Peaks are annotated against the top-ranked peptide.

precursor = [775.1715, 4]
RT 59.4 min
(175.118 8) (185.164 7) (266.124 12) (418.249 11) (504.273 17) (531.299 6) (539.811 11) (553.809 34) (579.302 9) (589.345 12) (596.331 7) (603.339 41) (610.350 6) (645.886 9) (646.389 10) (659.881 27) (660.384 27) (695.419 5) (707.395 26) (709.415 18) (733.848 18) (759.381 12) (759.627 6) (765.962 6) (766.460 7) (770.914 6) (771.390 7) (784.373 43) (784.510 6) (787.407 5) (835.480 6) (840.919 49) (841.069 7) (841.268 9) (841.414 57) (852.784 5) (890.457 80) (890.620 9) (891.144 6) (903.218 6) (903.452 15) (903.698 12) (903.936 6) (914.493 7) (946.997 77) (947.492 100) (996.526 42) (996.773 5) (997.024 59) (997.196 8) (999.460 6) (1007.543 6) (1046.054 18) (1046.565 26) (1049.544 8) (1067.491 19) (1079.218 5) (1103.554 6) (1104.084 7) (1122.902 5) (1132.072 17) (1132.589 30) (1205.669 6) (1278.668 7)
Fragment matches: 175.118 y1; 418.249 b7 2+; 504.273 b9 2+; 553.809 b10 2+; 579.302 b5; 603.339 b11 2+; 659.881 b12 2+; 660.384 b12 2+ M+1; 707.395 b6; 709.415 b13 2+; 733.848 y13 2+; 765.962 b14 2+; 766.460 b14 2+ M+1; 770.914 parent-NH3 4+; 784.373 y14 2+; 835.480 b7; 840.919 y15 2+; 841.414 y15 2+ M+1; 890.457 y16 2+; 946.997 y17 2+; 947.492 y17 2+ M+1; 996.526 y18 2+; 997.024 y18 2+ M+1; 1007.543 b9; 1046.054 y19 2+; 1046.565 y19 2+ M+1; 1067.491 y10; 1103.554 y20 2+; 1132.072 y21 2+; 1205.669 b11
Peptide: ARGFFKKGDVVIVLTGWRPGSGFTNTMR
Confidence in the match: very likely, 90%
Modified residues: none; Calculated monoisotopic mass: 3096.6444 Da; Error: +4.0 ppm; Cleavages seen: 13 of 27; Species: Mus musculus; Observed mass: 3096.657 Da; Residues whose order the peaks leave open: A1-F5, G16-R18, P19-M27

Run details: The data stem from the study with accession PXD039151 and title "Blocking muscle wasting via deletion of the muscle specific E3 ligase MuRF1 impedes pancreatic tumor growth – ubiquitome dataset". Sampled organism(s): Mus musculus. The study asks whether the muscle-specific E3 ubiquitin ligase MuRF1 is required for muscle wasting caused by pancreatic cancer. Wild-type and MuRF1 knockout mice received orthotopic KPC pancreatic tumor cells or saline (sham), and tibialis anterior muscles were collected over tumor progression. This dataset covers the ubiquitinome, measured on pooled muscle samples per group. Conditions of this sample: material: tibialis anterior muscle (pooled); extract: diGly (K-ε-GG) ubiquitin remnant peptide enrichment. enzyme=trypsin. The mass spectrometer used was Orbitrap Fusion Lumos, with HCD as the fragmentation method.